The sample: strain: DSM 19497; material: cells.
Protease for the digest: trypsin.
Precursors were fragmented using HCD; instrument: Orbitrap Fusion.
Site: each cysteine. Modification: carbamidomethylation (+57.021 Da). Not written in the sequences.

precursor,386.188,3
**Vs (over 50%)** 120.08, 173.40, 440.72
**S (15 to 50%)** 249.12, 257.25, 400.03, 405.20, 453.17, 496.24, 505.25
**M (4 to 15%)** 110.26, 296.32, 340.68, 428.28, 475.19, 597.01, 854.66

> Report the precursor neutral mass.
The calculation (m/z − 1.00728) × 3 returns 1155.542 Da.

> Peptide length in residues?
9 residues in total.

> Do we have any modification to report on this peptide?
No, there is none to report.

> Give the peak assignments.
120.08 Imm-F; 249.12 a2; 340.68 y5 2+; 405.20 y6 2+; 428.28 y3; 440.72 y7 2+; 453.17 int. AEHD; 496.24 y8-H2O 2+; 505.25 y8 2+

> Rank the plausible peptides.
{"FEAEHDRPR": "very strong, 99%"}

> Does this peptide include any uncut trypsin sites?
None.

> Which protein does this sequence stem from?
cytochrome-c oxidase (ctaE, A0A0D8FWS5), residues 87 to 95.

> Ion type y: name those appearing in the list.
y3, y5, y6, y7 and y8.

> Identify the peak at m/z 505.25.
At m/z 505.25 the ion is y8 2+, which denotes the last 8 residues (EAEHDRPR), charge 2+.